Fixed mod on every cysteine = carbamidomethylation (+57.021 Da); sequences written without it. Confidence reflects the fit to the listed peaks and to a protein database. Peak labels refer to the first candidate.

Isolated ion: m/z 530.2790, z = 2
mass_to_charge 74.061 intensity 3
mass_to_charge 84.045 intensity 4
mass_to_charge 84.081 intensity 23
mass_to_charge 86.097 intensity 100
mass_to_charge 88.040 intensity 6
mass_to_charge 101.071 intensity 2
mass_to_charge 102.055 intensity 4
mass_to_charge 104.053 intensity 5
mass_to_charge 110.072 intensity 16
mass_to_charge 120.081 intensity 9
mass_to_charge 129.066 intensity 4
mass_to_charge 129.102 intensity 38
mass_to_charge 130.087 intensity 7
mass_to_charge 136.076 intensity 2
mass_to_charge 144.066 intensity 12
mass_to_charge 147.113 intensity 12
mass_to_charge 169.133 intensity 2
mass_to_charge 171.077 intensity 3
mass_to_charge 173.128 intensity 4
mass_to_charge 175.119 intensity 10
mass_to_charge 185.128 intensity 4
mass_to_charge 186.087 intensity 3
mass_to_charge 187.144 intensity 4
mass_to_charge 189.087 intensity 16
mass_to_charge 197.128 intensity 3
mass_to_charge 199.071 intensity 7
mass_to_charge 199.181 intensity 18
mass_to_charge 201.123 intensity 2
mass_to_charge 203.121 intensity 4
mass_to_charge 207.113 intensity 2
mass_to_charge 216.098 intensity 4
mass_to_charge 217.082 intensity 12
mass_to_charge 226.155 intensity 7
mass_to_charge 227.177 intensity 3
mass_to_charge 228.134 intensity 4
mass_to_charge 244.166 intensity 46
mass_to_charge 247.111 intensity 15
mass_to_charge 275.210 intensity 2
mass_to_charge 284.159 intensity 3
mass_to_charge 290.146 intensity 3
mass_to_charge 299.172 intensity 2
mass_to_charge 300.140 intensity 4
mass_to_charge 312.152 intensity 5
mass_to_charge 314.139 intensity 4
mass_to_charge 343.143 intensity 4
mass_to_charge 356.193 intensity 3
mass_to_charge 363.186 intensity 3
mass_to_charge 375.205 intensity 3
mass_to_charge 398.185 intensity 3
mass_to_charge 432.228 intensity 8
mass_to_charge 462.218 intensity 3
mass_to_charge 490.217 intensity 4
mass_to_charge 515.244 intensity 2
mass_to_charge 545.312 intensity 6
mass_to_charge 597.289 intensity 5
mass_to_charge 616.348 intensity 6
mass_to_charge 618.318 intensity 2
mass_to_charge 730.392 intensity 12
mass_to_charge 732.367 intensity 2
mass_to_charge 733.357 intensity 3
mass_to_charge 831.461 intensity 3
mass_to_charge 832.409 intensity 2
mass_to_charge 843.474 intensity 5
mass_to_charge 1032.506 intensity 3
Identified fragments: 147.113: y1 +K | 244.166: y2 +P | 375.205: y3 +M | 432.228: y4 +G | 545.312: y5 +L | 616.348: y6 +A | 730.392: y7 +N | 843.474: y8 +L | 217.082: b2 +DT | 515.244: b5 +LNA | 129.102: y1-H2O | 130.087: y1-NH3 | 226.155: y2-H2O | 199.071: b2-H2O | 312.152: b3-H2O | 88.040: a1 | 189.087: a2 | 185.128: AL internal | 186.087: NA internal | 228.134: LN internal | 299.172: LNA internal | 356.193: NALG internal | 74.061: imm. T | 84.081: imm. K-NH3 | 86.097: imm. L/I | 104.053: imm. M
Sequence: DTLNALGMPK
Match probability: 0.99
Competing matches: none
Chemical formula: C45H78N12O15S
Calculated mass: 1058.5430 Da
Precursor mass error: +0.4 ppm
Share of listed intensity explained: 66%
Backbone bonds with an ion: 8 of 9
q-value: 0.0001
Protein match: Peptidyl-dipeptidase Dcp (dcp, Q1DA16)
Protein positions: 622-631

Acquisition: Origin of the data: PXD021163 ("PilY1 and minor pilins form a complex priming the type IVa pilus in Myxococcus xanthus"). Sample organism: Myxococcus xanthus DK 1622. The sample: strain: DK1622 derivative. Proteolysis: trypsin. Note that the instrument was Q Exactive.